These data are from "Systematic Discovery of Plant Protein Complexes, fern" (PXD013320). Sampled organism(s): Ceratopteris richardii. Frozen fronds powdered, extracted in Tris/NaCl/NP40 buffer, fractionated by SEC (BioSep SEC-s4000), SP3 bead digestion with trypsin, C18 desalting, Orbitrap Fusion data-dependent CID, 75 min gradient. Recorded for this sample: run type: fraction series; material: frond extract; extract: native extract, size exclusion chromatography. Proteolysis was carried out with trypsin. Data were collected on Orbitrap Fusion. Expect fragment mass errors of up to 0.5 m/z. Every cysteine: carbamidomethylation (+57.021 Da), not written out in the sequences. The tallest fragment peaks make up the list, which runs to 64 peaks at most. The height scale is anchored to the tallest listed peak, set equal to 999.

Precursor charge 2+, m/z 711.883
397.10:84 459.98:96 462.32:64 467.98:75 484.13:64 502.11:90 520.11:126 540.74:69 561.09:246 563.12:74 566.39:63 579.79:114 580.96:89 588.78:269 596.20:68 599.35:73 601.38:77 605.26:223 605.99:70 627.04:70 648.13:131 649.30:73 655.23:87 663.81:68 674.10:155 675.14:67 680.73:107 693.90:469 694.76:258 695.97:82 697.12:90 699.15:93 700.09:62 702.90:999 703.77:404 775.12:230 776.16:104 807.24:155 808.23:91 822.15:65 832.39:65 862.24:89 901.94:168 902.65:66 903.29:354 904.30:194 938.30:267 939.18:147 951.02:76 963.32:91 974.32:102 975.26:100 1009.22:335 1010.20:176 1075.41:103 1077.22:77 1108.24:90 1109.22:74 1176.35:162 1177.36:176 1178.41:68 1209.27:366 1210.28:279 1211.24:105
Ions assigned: 459.98 (y4), 502.11 (b5-H2O), 520.11 (b5), 561.09 (y5), 588.78 (y11++), 648.13 (b6), 649.30 (b6 iso1), 674.10 (y6), 675.14 (y6 iso1), 702.90 (prec-H2O++), 775.12 (y7), 776.16 (y7 iso1), 862.24 (b8), 903.29 (y8), 904.30 (y8 iso1), 963.32 (b9), 974.32 (y9), 1075.41 (y10), 1176.35 (y11), 1177.36 (b11), 1178.41 (b11 iso1)
Peptide matches:
* FVTTAQTITDVAR 99%
Modified residues: none; Elemental formula: C62H103N17O21; Species: Ceratopteris richardii